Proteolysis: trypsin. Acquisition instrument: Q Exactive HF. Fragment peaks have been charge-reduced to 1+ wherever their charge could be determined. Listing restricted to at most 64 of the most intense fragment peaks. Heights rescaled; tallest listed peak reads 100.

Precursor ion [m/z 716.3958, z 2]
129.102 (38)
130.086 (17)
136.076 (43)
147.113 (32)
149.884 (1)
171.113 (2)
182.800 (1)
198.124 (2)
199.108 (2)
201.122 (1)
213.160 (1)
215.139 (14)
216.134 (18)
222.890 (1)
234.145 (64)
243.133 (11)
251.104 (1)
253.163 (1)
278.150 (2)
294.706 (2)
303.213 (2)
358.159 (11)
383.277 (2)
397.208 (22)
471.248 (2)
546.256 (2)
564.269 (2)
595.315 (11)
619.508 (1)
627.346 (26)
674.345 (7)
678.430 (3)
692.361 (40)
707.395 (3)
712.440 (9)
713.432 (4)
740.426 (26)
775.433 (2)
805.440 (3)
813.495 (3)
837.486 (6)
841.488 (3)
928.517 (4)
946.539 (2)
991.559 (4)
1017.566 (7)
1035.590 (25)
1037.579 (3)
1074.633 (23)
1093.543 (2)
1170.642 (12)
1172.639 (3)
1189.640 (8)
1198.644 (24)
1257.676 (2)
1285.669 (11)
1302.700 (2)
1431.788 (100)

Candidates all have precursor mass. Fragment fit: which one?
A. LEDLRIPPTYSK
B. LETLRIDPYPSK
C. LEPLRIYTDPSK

Which one? A, LEDLRIPPTYSK. b and y ions matched: 17 for A, 7 for B and 6 for C.

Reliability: almost certain
Annotated peaks:
ion	m/z
y(1) +K	147.113
y(2) +S	234.145
y(3) +Y	397.208
y(5) +PT	595.315
y(6) +P	692.361
y(7) +I	805.440
y(9) +LR	1074.633
y(10) +D	1189.640
b(2) +LE	243.133
b(3) +D	358.159
b(4) +L	471.248
b(5) +R	627.346
b(6) +I	740.426
b(7) +P	837.486
b(9) +PT	1035.590
b(10) +Y	1198.644
b(11) +S	1285.669
y(1)-18	129.102
y(1)-17	130.086
y(2)-18	216.134
y(6)-18	674.345
y(10)-17	1172.639
b(9)-18	1017.566
a(2)	215.139
a(11)	1257.676
parent-18^2	707.395
parent	1431.788
internal-PT-28	171.113
internal-PT	199.108
internal-YS	251.104
internal-LRI	383.277
internal-PPTYS	546.256
imm Y	136.076